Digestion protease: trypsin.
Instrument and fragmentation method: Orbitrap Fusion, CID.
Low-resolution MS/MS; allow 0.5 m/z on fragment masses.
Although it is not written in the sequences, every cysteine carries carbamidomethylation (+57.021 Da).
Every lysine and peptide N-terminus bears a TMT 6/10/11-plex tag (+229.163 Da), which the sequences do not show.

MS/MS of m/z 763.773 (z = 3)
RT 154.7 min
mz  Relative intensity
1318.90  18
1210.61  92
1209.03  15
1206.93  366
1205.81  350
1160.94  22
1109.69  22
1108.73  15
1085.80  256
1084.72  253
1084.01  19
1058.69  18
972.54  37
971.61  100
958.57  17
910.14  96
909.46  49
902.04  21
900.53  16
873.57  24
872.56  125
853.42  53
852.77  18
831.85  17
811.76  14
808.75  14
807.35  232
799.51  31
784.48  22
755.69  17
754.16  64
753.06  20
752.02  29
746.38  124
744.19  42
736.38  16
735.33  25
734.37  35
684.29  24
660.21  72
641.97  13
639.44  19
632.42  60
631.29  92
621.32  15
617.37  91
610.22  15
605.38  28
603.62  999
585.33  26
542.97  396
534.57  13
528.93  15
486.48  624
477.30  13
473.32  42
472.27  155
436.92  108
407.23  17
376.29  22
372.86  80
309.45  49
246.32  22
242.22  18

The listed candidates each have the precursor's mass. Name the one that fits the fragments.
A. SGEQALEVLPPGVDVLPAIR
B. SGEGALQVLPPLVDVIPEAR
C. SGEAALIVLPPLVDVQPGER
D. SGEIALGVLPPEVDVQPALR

SGEGALQVLPPLVDVIPEAR (B).

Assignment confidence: 99%
Peak identities:
- y2, 246.32
- b7^2, 436.92
- y4, 472.27
- y4 iso1, 473.32
- b8^2, 486.48
- b9^2, 542.97
- y5, 585.33
- y11^2, 603.62
- b5 or b11-18^2, 631.29
- y12^2, 660.21
- b13^2, 746.38
- y7, 799.51
- b7, 872.56
- b7 iso1, 873.57
- b8, 971.61
- b8 iso1, 972.54
- b9, 1084.72
- y10, 1108.73
- y11, 1205.81